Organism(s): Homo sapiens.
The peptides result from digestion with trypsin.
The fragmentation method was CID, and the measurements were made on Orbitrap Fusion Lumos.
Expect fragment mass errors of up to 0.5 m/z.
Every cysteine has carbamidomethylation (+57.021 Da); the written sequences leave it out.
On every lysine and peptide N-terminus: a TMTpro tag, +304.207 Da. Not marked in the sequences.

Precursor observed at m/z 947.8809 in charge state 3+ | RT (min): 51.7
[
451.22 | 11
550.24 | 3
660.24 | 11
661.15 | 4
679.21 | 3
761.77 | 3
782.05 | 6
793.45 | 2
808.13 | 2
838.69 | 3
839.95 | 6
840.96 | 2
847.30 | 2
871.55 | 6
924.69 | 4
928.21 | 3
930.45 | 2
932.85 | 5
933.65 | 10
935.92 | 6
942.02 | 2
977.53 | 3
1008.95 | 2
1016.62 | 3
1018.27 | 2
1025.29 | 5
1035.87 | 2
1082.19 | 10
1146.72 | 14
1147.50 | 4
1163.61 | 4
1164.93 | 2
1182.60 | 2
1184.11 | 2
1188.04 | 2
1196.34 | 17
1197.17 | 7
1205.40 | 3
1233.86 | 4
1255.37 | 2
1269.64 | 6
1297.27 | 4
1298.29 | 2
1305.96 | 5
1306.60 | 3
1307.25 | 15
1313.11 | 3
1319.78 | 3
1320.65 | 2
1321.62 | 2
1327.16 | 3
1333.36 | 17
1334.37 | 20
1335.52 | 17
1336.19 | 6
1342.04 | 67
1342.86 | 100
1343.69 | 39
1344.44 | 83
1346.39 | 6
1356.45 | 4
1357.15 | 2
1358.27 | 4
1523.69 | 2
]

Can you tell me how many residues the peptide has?
It has 17 residues.

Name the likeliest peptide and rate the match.
AKQTLENERGELANEVK
Assignment confidence: very strong, 99%

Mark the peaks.
451.22 = y1; 660.24 = y9²⁺ or b12³⁺; 782.05 = y11²⁺; 793.45 = y4; 839.95 = b9²⁺; 977.53 = y6; 1025.29 = b13²⁺; 1082.19 = b14²⁺; 1146.72 = b15²⁺; 1163.61 = y8; 1196.34 = b16²⁺; 1233.86 = y16²⁺; 1319.78 = y9; 1320.65 = y9 isotope

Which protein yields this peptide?
Myosin-9 (MYH9, P35579), residues 1218 to 1234.

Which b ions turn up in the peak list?
b9, b13, b14, b15 and b16.

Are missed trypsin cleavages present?
Number missed: 2, directly after K2 and R9.